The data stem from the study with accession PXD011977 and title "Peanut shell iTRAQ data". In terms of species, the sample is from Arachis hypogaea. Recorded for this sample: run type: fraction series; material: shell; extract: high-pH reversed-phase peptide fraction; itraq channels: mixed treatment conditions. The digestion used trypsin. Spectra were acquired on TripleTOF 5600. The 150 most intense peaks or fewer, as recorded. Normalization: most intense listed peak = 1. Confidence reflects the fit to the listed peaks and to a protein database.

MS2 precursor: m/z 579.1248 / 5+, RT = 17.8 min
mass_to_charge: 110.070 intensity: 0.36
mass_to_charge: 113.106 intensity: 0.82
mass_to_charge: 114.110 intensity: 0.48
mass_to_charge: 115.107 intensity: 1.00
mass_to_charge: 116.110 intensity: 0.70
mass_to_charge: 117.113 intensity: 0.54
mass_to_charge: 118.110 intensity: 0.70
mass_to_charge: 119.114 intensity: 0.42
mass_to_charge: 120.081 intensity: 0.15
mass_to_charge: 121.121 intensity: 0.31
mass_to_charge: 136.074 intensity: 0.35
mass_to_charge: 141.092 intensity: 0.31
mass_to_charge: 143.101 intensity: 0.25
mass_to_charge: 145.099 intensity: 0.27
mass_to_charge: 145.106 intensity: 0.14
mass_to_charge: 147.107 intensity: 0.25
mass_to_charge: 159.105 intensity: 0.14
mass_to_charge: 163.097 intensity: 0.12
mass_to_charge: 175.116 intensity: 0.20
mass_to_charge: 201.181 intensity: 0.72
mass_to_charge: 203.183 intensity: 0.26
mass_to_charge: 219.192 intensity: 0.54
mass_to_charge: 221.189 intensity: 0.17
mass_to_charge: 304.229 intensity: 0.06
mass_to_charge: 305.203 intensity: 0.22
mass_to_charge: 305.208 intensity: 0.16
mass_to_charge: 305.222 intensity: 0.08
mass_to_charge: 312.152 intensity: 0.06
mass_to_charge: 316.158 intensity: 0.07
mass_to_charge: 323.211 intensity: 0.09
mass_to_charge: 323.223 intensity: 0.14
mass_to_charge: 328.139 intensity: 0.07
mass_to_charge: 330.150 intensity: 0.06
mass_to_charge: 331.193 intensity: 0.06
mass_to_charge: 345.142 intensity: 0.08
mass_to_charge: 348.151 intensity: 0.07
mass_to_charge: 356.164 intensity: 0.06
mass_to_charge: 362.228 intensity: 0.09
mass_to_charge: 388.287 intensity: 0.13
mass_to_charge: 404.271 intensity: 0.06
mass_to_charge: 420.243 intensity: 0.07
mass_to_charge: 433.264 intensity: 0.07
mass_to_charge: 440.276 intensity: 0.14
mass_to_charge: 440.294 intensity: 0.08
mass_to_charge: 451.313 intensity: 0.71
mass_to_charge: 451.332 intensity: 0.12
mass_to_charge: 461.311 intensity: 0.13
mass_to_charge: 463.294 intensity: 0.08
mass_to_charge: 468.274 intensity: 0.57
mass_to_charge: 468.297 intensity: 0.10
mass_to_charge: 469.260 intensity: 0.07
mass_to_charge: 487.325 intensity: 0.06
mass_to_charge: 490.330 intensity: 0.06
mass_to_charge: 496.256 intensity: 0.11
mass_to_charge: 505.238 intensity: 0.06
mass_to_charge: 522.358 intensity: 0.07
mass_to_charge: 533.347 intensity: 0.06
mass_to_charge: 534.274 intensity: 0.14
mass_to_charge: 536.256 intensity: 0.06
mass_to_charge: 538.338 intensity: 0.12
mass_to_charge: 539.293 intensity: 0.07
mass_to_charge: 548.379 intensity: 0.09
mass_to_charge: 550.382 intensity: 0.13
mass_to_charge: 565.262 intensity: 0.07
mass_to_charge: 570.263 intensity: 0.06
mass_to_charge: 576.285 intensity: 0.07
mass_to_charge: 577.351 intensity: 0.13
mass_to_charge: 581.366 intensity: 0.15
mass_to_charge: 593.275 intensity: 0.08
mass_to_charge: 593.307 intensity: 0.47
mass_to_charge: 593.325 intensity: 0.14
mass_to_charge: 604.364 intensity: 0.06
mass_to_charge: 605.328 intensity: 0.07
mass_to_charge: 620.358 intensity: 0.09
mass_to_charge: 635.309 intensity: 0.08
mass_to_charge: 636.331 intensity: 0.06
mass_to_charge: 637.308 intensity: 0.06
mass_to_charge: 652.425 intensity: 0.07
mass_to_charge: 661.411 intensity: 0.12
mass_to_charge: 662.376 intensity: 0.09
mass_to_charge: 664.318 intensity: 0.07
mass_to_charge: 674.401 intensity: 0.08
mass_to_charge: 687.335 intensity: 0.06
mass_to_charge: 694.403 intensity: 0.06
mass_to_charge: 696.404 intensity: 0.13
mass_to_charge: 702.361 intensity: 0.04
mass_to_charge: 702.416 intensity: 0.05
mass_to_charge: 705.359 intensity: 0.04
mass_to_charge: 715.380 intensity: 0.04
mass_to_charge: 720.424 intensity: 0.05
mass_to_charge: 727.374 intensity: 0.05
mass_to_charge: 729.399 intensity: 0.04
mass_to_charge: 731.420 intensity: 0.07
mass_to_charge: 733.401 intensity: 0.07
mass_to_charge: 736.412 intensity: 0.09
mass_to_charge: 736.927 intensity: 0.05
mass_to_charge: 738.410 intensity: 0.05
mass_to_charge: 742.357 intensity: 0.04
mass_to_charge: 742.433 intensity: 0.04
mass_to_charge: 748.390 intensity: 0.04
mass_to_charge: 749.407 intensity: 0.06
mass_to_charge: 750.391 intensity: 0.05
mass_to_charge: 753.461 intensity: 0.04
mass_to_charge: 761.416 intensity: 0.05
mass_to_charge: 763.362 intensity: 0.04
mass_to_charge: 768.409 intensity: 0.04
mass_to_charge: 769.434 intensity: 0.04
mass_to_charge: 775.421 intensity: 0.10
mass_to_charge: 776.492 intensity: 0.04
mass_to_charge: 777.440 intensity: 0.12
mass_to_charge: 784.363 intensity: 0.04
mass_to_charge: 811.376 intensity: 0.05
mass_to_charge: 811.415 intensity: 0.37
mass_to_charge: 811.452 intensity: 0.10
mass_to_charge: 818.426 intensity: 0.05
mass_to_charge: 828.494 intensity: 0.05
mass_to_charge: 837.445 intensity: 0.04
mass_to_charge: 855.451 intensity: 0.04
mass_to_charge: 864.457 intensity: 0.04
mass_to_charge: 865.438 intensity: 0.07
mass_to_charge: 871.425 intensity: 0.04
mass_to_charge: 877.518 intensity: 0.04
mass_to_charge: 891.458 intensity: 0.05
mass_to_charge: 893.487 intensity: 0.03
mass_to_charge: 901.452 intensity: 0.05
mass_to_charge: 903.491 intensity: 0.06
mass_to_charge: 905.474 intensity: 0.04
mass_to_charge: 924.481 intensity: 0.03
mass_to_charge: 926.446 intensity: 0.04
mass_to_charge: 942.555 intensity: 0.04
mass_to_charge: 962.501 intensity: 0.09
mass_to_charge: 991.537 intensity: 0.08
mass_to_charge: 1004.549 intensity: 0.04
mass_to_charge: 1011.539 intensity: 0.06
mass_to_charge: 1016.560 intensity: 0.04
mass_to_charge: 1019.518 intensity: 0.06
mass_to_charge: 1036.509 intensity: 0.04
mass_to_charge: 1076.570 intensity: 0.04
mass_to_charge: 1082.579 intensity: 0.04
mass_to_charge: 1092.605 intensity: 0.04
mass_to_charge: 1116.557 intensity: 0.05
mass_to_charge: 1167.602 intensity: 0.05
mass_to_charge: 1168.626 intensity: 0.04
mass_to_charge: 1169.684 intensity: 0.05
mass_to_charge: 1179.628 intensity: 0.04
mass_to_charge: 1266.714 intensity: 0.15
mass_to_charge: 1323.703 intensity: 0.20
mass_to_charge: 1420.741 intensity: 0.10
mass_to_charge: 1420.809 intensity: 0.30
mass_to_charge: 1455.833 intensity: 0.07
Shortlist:
1) (+304.21)-YIDDLK(+304.21)DPGPSGK(+304.21)PYSAR (very high, 99%)
PTMs: an iTRAQ 8-plex tag on the N-terminus, an iTRAQ 8-plex tag on K6 and an iTRAQ 8-plex tag on K13 | Chemical formula: C109[13C]21H207N32[15N]3O38 | Error: -2.8 ppm | Cleavages seen: 11 of 17
Assignments: y1 175.116; y4 496.256; y5 593.307; y8 1169.684; y9 1266.714; y10++ 662.376; y11 1420.809; y12++ 768.409; y14+++ 694.403; b1 468.274; b2 581.366; b4 811.415; b7++ 736.412; y3-NH3 316.158; y5-NH3 576.285; a1 440.276; int(K(+304.21)DPG) 702.416; int(PGPSGK(+304.21)) 828.494; imm Y 136.074; reporter 113.106; reporter 114.110; reporter 115.107; reporter 116.110; reporter 117.113; reporter 118.110; reporter 119.114; reporter 121.121